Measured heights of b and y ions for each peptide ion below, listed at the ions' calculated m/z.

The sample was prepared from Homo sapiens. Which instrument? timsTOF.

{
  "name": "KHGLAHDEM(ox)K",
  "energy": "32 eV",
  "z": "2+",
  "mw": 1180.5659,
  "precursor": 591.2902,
  "peak_mz": [266.161,423.191,436.267,507.304,538.218,675.277,746.314,759.390,888.432,916.419,1053.478],
  "I": [61,100,37,58,31,34,76,44,97,25,41],
  "ion": ["b(2)","y(3)","b(4)","b(5)","y(4)","y(5)","y(6)","b(7)","b(8)","y(8)","y(9)"]
}

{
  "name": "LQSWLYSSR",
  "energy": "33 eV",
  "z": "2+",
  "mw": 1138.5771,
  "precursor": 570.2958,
  "peak_mz": [262.151,329.182,349.183,512.246,625.330,628.345,791.409,811.410,898.442,1026.500],
  "I": [5,36,18,75,36,14,19,46,100,20],
  "ion": ["y(2)","b(3)","y(3)","y(4)","y(5)","b(5)","b(6)","y(6)","y(7)","y(8)"]
}

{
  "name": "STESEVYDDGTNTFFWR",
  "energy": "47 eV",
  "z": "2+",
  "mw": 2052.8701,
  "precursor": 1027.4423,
  "peak_mz": [318.130,361.198,405.162,508.267,534.204,633.273,655.335,796.336,870.426,971.473,1026.390,1028.495,1143.522,1258.549],
  "I": [80,93,84,40,100,32,64,78,34,60,30,52,22,27],
  "ion": ["b(3)","y(2)","b(4)","y(3)","b(5)","b(6)","y(4)","b(7)","y(6)","y(7)","b(9)","y(8)","y(9)","y(10)"]
}

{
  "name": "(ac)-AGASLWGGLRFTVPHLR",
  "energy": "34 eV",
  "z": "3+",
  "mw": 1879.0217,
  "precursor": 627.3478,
  "peak_mz": [425.262,435.253,679.864,722.431,819.965,869.499,1358.722],
  "I": [88,99,63,100,82,55,77],
  "ion": ["y(3)","y(7)²⁺","b(13)²⁺","y(6)","y(14)²⁺","y(7)","b(13)"]
}

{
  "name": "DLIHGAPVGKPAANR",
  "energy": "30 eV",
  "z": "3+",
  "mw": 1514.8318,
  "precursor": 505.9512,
  "peak_mz": [360.199,406.741,431.236,479.261,519.296,528.289,536.283,607.320,656.384,704.373,713.405,803.441,812.474,860.462,909.526],
  "I": [44,100,50,33,62,88,97,27,34,15,37,79,9,45,61],
  "ion": ["y(3)","y(8)²⁺","y(4)","b(4)","y(11)²⁺","y(5)","b(5)","b(6)","y(6)","b(7)","y(7)","b(8)","y(8)","b(9)","y(9)"]
}

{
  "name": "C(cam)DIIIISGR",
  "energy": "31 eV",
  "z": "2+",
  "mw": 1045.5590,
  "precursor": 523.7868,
  "peak_mz": [232.140,276.065,319.172,389.149,432.257,502.233,545.341,658.425,771.509,886.536],
  "I": [100,100,85,80,69,50,92,99,51,36],
  "ion": ["y(2)","b(2)","y(3)","b(3)","y(4)","b(4)","y(5)","y(6)","y(7)","y(8)"]
}

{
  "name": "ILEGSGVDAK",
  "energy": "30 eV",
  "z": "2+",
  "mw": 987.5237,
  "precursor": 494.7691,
  "peak_mz": [333.177,489.267,576.299,633.320,762.363,875.447],
  "I": [56,36,18,75,100,53],
  "ion": ["y(3)","y(5)","y(6)","y(7)","y(8)","y(9)"]
}

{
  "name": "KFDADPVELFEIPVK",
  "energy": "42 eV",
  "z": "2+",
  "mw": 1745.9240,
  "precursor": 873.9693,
  "peak_mz": [343.234,391.198,577.262,585.361,732.429,902.425,974.556,1015.509,1073.624,1162.578,1170.677,1285.704],
  "I": [48,56,84,64,76,59,8,57,36,100,46,52],
  "ion": ["y(3)","b(3)","b(5)","y(5)","y(6)","b(8)","y(8)","b(9)","y(9)","b(10)","y(10)","y(11)"]
}